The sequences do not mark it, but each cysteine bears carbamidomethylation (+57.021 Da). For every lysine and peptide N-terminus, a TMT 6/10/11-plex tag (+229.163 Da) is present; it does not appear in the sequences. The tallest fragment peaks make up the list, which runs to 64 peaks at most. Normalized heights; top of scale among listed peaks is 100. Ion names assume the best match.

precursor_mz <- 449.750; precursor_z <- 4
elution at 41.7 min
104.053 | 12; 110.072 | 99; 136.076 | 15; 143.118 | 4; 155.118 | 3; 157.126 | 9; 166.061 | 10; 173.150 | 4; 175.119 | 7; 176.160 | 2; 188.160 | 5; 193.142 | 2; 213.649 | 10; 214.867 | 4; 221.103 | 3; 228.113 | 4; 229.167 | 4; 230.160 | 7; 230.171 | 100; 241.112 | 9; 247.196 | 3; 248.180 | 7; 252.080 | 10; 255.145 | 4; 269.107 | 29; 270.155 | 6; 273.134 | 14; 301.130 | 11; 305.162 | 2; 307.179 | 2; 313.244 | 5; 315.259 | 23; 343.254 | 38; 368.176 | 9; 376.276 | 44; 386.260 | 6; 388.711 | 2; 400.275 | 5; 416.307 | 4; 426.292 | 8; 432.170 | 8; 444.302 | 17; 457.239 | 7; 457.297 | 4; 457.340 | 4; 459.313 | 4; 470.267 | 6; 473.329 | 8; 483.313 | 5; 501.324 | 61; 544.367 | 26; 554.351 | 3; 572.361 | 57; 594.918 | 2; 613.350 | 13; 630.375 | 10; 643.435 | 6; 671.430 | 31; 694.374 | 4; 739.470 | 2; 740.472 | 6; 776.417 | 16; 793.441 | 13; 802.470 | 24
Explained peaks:
immonium M	104.053
immonium H	110.072
immonium Y	136.076
tag ion	230.171
int MH-CO	241.112
int MH	269.107
int HY-CO	273.134
int HY	301.130
a1	315.259
b1	343.254
int VMH	368.176
y1	376.276
a2	416.307
b2-H2O	426.292
int MHY	432.170
b2	444.302
y2-CH4SO	459.313
b7++	470.267
a3	473.329
b3-H2O	483.313
b3	501.324
a4	544.367
b4-H2O	554.351
b4	572.361
y4-CH4SO	630.375
a5	643.435
b5	671.430
y4	694.374
y5-CH4SO	793.441
b6	802.470
Potential peptides: {"LTGAVMHYGNM[Oxidation]K": "90%"}
Modified residues: oxidation on M11
Matched intensity: 79%
Measured neutral mass: 1794.971 Da

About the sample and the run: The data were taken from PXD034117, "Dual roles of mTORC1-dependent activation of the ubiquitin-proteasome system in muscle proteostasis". Sample origin: Mus musculus. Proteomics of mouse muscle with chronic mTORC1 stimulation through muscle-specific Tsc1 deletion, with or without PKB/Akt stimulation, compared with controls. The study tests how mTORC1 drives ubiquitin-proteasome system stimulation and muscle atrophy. The sample: material: skeletal muscle. Digest: trypsin. Mass spectrometer: Q Exactive HF.